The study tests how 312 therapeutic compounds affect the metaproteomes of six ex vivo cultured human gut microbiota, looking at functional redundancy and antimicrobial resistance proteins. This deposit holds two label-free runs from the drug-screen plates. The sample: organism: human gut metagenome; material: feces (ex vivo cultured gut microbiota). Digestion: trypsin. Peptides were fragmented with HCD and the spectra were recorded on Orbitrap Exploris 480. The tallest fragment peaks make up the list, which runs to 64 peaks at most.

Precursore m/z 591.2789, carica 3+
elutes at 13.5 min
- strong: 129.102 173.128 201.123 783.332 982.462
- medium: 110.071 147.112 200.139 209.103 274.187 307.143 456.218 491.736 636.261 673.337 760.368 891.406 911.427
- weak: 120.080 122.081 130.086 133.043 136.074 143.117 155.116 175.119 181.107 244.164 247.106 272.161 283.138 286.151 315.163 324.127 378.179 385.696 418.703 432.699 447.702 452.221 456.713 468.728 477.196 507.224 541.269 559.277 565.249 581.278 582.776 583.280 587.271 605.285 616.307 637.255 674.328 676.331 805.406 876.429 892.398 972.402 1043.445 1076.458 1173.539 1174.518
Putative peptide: HADKFPGQMSGGQQQR [0.99]
Mods: none; Calculated mass: 1770.8220 Da; Mass error: -4.0 ppm; Intensity explained: 19%; Bond coverage: 9 of 15; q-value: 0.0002
Labelled peaks: 175.12 -> y1 | 616.31 -> y5 | 673.34 -> y6 | 760.37 -> y7 | 891.41 -> y8 | 1173.54 -> y11 | 587.27 -> y11^2+ | 209.10 -> b2 | 324.13 -> b3 | 452.22 -> b4 | 286.15 -> y2-NH3 | 581.28 -> b5-H2O | 432.70 -> b8-NH3^2+ | 181.11 -> a2 | 110.07 -> immonium H | 120.08 -> immonium F
Looks chimeric with: TVAKFEEAC[Carbamidomethyl]K, charge 2, m/z 591.79; its peaks: 147.11 -> y1 | 201.12 -> b2 | 272.16 -> b3 | 307.14 -> y2 | 378.18 -> y3 | 507.22 -> y4 | 636.26 -> y5 | 783.33 -> y6 | 805.41 -> b7 | 911.43 -> y7 | 982.46 -> y8